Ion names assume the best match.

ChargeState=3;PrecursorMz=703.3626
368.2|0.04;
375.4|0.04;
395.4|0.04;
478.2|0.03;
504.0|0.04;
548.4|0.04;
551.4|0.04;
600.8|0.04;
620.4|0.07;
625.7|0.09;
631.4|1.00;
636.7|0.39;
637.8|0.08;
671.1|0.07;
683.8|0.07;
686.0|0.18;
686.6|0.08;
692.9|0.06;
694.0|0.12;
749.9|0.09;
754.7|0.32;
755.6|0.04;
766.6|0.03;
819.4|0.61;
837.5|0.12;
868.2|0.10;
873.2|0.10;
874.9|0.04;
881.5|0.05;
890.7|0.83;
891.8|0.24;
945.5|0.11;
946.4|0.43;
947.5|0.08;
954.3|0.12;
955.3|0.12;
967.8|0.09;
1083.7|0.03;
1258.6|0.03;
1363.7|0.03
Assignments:
* 375.4 = y3 +AER
* 551.4 = y9^2
* 368.2 = y9^3
* 600.8 = y10^2 +V
* 686.0 = y12^2 +VA
* 754.7 = y13^2 +H
* 890.7 = y15^2 +E(me)E
* 954.3 = y16^2 +Q
* 837.5 = b7
* 967.8 = b17^2
* 881.5 = y15-H2O^2
* 945.5 = y16-H2O^2
* 636.7 = y11^2 or y16^3
* 819.4 = y14^2 or b7-H2O
Interpretation: SLQE(me)EHVAVAQLREEAER
Assignment confidence: moderate, 75%
Other possibilities: SLQEE(me)HVAVAQLREEAER (very low, 15%)
Protein match: Plectin (PLEC, Q15149)
Location: 1732-1749
Species: Homo sapiens
Neutral mass: 2107.066 Da

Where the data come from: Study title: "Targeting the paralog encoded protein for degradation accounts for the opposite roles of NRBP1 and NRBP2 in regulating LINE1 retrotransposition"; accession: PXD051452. Sample from Homo sapiens. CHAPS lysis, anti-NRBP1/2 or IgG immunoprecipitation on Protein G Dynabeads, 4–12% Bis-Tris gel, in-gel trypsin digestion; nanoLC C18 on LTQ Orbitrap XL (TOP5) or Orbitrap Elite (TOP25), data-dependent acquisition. Peptides were generated by digestion with trypsin. Low-resolution MS/MS; allow 0.5 m/z on fragment masses.